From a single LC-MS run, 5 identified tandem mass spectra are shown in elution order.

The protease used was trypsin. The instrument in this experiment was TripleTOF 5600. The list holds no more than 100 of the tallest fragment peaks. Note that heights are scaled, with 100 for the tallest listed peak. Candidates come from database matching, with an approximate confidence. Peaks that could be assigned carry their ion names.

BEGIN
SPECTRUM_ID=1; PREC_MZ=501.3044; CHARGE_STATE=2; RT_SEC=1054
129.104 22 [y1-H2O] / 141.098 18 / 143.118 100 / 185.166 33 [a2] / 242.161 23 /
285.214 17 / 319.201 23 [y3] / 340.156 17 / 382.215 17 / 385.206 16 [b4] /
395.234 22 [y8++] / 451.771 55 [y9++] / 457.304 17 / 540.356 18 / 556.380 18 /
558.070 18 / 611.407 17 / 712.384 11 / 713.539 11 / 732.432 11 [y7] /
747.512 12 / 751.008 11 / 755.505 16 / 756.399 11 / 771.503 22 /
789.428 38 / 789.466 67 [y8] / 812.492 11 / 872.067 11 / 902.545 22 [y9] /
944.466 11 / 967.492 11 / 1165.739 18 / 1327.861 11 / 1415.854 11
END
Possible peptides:
* VLGDGKLTAK: good, 90%
Molecular formula: C44H80N12O14
Error: +2.5 ppm
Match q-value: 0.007
Measured neutral mass: 1000.594 Da

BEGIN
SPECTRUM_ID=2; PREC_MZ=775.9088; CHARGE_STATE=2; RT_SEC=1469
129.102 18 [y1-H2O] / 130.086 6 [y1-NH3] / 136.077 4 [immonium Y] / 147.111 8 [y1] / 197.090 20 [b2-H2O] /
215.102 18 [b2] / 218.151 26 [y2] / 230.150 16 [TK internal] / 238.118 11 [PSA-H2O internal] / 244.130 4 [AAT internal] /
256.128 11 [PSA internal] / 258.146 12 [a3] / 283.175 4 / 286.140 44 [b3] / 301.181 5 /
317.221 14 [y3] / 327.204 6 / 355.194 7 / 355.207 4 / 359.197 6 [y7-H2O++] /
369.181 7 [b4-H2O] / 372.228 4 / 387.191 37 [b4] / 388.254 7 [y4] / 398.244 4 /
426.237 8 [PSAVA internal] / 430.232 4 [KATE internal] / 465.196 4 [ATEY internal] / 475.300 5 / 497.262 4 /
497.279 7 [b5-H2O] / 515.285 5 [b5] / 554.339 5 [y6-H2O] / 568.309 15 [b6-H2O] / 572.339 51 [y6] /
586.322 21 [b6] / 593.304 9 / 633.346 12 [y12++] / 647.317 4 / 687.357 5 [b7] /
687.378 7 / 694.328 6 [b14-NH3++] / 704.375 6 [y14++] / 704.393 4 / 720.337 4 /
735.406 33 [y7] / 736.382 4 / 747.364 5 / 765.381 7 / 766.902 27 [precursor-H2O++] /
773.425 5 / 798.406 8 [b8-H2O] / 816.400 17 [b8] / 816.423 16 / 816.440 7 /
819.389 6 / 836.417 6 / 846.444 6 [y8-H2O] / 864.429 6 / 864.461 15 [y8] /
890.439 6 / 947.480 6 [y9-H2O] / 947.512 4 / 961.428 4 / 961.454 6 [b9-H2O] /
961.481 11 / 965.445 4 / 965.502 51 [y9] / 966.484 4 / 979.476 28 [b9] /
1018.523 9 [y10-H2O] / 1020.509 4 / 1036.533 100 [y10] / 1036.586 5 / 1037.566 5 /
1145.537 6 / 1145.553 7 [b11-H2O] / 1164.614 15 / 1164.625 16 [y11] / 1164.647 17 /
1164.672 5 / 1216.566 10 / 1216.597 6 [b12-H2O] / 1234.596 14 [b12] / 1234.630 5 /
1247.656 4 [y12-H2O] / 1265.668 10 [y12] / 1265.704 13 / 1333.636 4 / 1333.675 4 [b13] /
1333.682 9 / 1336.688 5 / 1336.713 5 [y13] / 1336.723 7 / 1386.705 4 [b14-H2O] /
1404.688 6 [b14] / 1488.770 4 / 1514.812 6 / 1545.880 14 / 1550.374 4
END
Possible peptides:
* [Acetyl]-TAATKATEYPSAVAK: firm, 99%
Molecular formula: C68H111N17O24
Error: +2.7 ppm
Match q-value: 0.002
Measured neutral mass: 1549.803 Da

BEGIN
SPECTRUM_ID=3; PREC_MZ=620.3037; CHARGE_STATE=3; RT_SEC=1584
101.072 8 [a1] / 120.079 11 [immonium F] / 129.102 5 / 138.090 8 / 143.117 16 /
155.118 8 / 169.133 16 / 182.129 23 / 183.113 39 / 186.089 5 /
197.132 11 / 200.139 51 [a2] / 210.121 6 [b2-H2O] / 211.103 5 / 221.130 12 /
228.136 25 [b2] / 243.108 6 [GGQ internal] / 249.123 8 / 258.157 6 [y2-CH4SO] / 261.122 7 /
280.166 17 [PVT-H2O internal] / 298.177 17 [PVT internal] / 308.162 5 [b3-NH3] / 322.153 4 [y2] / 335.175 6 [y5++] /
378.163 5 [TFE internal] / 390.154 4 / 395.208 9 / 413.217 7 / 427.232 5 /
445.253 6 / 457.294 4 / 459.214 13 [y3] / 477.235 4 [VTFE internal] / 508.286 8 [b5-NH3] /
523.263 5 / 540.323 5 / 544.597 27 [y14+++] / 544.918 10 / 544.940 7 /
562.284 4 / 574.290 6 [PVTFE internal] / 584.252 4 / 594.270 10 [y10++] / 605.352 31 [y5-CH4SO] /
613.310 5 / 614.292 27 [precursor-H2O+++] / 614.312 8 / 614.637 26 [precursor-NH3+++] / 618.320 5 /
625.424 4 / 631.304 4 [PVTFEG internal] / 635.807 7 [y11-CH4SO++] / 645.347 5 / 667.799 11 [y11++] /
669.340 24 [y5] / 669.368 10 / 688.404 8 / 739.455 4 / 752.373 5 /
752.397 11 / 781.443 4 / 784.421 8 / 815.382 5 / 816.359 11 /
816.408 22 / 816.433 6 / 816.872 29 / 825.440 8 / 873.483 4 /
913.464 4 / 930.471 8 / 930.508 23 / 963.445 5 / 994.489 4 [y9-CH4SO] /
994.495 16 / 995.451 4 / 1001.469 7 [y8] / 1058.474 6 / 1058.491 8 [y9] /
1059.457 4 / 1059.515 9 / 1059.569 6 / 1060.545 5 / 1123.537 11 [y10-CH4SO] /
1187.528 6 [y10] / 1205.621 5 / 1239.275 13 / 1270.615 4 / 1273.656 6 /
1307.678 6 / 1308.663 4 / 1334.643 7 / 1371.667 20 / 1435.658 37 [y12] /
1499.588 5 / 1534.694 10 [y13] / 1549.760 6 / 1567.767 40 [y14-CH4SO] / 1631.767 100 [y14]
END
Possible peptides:
* QVPVTFEGGQM[Oxidation]PIHM[Oxidation]R: firm, 99%
Molecular formula: C80H127N23O24S2
Error: +1.4 ppm
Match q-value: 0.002
Measured neutral mass: 1857.889 Da

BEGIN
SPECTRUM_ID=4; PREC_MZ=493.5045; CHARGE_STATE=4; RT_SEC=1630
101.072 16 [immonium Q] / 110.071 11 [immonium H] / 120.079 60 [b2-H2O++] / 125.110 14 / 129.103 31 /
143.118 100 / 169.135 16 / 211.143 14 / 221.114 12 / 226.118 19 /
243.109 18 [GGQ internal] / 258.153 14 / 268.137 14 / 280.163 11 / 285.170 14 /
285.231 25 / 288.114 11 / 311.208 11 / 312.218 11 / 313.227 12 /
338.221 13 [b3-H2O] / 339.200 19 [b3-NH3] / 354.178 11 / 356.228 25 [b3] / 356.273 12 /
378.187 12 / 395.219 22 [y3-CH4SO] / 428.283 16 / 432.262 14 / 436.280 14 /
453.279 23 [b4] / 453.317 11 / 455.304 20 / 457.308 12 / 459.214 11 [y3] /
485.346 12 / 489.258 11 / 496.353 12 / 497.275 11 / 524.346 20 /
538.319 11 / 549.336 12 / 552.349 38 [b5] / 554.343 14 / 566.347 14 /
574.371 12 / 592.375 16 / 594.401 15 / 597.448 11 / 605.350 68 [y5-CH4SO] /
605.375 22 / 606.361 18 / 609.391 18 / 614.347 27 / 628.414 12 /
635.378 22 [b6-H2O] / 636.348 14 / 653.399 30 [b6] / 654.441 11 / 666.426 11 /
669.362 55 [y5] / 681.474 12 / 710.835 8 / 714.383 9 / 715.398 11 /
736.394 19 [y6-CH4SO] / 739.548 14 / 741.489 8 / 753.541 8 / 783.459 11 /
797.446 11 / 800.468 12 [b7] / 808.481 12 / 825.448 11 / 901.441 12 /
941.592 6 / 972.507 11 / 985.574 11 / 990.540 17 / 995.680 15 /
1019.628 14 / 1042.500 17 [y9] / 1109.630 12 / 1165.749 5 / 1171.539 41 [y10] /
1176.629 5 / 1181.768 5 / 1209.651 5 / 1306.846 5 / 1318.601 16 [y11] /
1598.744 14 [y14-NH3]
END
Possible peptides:
* KQVPVTFEGGQMPIHM[Oxidation]R: firm, 98%
Molecular formula: C86H139N25O24S2
Error: +1.2 ppm
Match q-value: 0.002
Measured neutral mass: 1969.989 Da

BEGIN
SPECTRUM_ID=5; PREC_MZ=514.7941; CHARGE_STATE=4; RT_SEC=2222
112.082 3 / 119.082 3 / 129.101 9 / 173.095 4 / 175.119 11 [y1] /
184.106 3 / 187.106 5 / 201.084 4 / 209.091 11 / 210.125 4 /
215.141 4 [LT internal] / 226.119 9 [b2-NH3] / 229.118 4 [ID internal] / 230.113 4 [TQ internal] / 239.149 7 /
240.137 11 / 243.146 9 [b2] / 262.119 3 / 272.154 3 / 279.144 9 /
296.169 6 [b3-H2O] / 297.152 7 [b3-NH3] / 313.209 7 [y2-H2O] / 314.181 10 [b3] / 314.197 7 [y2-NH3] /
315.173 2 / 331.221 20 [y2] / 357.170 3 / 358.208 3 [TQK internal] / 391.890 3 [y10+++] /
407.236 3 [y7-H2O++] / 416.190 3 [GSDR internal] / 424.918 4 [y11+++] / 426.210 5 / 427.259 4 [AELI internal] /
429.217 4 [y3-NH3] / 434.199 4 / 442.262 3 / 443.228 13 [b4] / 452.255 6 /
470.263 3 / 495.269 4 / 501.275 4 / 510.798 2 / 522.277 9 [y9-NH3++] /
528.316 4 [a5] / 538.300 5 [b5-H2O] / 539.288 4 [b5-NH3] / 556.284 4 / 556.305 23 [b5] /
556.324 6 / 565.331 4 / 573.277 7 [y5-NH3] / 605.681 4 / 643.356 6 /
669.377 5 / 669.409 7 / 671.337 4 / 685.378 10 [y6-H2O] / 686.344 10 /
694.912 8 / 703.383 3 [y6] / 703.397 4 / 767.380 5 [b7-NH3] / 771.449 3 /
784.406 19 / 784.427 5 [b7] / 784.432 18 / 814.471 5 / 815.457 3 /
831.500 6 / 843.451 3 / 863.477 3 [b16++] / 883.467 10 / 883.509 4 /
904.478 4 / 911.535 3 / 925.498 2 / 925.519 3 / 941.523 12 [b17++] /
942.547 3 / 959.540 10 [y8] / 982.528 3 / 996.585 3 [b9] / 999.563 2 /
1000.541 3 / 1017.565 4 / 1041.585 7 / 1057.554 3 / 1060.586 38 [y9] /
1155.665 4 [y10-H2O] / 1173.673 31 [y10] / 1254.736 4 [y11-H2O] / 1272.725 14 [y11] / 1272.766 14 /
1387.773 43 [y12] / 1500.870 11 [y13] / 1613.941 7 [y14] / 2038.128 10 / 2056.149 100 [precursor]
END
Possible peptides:
* NKAELIDVLTQKLGSDRR: firm, 99%
Molecular formula: C87H154N28O29
Error: +1.8 ppm
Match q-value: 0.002
Measured neutral mass: 2055.147 Da